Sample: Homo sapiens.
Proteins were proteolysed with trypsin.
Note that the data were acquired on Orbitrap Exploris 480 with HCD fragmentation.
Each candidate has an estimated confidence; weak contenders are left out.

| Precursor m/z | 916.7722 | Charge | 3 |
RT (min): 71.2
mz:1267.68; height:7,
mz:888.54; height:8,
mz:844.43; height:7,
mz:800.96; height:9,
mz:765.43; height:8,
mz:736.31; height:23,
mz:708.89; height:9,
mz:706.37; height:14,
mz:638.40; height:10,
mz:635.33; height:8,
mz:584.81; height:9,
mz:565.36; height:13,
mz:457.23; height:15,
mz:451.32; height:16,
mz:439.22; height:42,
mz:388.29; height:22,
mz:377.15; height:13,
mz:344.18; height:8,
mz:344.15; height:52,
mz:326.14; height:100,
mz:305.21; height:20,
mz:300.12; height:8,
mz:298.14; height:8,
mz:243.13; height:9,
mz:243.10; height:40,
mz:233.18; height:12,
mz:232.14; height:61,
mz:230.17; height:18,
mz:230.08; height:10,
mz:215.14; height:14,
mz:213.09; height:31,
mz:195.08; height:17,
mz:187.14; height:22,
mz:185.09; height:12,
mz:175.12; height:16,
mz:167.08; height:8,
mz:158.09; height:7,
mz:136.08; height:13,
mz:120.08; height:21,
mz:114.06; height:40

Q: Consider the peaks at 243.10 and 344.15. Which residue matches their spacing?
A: The residue mass of threonine (T) is 101.05, which matches the gap of 101.05.

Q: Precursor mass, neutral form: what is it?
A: 2747.295 Da. Working: subtract the proton mass 1.00728 from the m/z, then multiply by 3.

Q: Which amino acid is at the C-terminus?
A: Arginine, symbol R.

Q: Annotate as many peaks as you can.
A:
- b1, 114.06
- F immonium, 120.08
- Y immonium, 136.08
- y1-NH3, 158.09
- y1, 175.12
- internal TL-CO, 187.14
- internal TL, 215.14
- internal ND, 230.08
- y2, 232.14
- b2, 243.10
- internal LE, 243.13
- intact tag, 305.21
- b3-H2O, 326.14
- b3, 344.15
- internal ETL, 344.18
- internal FND, 377.15
- b4-H2O, 439.22
- b4, 457.23
- y8²⁺, 584.81
- y7, 736.31
- y12²⁺, 844.43
- y9, 1267.68

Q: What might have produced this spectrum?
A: [Acetyl]-AETLEFNDVYQEVK[TMTpro]GSMNDGR, almost certain